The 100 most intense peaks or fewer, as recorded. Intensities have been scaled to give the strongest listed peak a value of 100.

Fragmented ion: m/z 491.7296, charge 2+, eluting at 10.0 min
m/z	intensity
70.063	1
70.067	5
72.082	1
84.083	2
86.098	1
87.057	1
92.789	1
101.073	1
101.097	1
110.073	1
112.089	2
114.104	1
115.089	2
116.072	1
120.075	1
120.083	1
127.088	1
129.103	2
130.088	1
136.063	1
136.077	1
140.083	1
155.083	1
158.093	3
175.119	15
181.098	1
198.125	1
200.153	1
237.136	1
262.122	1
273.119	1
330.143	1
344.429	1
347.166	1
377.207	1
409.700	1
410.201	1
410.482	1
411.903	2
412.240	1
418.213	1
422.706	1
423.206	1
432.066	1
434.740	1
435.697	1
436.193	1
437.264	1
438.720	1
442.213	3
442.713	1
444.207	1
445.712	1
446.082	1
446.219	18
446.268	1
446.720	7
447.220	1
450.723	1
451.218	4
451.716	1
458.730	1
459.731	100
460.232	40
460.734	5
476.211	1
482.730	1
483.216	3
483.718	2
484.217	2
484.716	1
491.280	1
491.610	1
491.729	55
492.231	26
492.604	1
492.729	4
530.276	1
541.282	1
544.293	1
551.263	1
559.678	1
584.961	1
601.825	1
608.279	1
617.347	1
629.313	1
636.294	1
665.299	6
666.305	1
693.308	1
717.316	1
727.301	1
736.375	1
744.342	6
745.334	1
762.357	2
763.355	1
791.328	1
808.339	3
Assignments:
imm. F: 120.083
y1-NH3: 158.093
y1: 175.119
y2-NH3: 273.119
y3-NH3: 330.143
y3: 347.166
y8-NH3++: 409.700
y8-NH3++ iso1: 410.201
y8++: 418.213
parent-CH4SO++: 459.731
parent-CH4SO++ iso1: 460.232
parent-CH4SO++ iso2: 460.734
parent-H2O++: 482.730
parent-NH3++: 483.216
parent-NH3++ iso1: 483.718
parent++: 491.729
parent++ iso1: 492.231
parent++ iso2: 492.729
y5: 551.263
y6: 608.279
b7-CH4SO: 629.313
b6: 636.294
y7: 665.299
y7 iso1: 666.305
b7: 693.308
b8-CH4SO: 744.342
b8-NH3: 791.328
b8: 808.339
Best match: M[Oxidation]R[Methyl]GGGFGDR
Certainty: probable, 90%
Molecular formula: C39H63N15O13S; Precursor mass error: -0.4 ppm; Share of listed intensity explained: 76%; Backbone bonds with an ion: 7 of 8; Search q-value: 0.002

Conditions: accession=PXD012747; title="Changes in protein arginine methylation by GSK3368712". Origin (species): Homo sapiens. Proteolysis: trypsin. These are HCD spectra.